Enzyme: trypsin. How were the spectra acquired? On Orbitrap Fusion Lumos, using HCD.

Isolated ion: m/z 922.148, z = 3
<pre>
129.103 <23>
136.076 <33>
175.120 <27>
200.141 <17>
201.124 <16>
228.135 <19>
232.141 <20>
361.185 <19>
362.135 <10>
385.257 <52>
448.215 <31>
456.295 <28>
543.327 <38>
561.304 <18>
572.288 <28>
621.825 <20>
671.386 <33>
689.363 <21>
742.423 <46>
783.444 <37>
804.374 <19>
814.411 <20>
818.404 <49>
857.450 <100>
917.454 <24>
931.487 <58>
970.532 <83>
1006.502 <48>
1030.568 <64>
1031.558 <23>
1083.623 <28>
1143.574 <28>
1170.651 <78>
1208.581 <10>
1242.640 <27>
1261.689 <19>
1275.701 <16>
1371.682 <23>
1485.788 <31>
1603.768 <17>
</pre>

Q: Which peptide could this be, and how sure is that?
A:
* APPNAYTVTDLVEYSIVIEQLSEGR: confident, 99%

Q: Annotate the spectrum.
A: 1030.568 is y9, 931.487 is y8, 818.404 is y7, 136.076 is Imm-Y, 448.215 is y4, 1143.574 is b11, 175.120 is y1, 1242.640 is b12, 1371.682 is b13, 689.363 is y6, 232.141 is y2, 814.411 is b8, 361.185 is y3, 561.304 is y5, 1603.768 is b15-H2O

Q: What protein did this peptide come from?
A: Dolichyl-diphosphooligosaccharide--protein glycosyltransferase 48 kDa subunit (DDOST, Q29381), residues 303 to 327.